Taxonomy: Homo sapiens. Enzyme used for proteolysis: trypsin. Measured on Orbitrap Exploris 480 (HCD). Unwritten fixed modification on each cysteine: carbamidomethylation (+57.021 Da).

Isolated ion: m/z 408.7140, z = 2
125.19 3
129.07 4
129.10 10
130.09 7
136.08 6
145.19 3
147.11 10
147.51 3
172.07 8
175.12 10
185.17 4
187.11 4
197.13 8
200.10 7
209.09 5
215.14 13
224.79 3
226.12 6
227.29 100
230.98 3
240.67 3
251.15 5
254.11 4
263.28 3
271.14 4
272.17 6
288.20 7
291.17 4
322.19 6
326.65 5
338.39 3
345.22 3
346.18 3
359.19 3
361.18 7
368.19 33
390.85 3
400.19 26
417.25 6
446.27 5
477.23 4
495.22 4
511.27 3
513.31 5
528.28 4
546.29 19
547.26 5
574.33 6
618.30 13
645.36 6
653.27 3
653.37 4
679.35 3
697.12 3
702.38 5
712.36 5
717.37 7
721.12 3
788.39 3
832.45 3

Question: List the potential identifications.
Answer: NGVEEIR
Estimated confidence: 0.99

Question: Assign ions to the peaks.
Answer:
mz,ion
546.29,y4
175.12,y1
172.07,b2
288.20,y2
645.36,y5
417.25,y3
702.38,y6
528.28,y4-H2O
271.14,b3
254.11,b3-NH3

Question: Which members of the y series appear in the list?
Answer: y1, y2, y3, y4, y5 and y6.

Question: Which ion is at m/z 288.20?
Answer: The peak at m/z 288.20 belongs to y2, i.e. the last 2 residues (IR), charge 1+.